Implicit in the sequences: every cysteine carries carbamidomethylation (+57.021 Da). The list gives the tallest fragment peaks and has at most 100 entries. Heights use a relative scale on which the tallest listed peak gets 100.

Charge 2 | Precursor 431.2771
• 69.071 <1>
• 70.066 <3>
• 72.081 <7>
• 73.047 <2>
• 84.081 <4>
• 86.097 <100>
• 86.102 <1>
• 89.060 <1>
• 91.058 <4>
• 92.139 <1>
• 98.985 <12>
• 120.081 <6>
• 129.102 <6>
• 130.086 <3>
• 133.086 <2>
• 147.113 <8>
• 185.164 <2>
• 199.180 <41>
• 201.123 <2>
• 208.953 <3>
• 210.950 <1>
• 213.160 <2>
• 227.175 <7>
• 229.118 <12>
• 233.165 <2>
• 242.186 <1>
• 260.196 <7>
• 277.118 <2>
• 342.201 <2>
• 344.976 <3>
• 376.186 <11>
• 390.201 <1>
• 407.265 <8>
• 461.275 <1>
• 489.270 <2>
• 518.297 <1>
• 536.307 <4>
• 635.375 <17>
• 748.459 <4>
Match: LIVEFLK
ID confidence: 0.99
Alternatives: -
Modified residues: none
Molecular formula: C43H72N8O10
Precursor error: +2.9 ppm
Matched intensity: 87%
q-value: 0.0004
Interpreted peaks: {"72.081": "imm. V", "84.081": "imm. K-NH3", "86.097": "imm. L/I", "120.081": "imm. F", "129.102": "y_1-H2O", "130.086": "y_1-NH3", "147.113": "y_1", "185.164": "IV-CO internal", "199.180": "a_2", "201.123": "VE-CO internal", "213.160": "IV internal", "227.175": "b_2", "229.118": "VE internal", "242.186": "y_2-H2O", "260.196": "y_2", "277.118": "EF internal", "342.201": "IVE internal", "376.186": "VEF internal", "390.201": "EFL internal", "407.265": "y_3", "489.270": "IVEF internal", "518.297": "y_4-H2O", "536.307": "y_4", "635.375": "y_5", "748.459": "y_6"}

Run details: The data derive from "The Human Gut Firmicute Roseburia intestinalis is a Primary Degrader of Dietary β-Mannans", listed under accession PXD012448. Sample from Roseburia intestinalis L1-82. Conditions of this sample: strain: L1-82; genome: PRJNA30005; medium: YCFA with 0.5% glucose; time: mid-exponential phase. Digestion protease: trypsin. The fragmentation method was HCD, and the measurements were made on Q Exactive.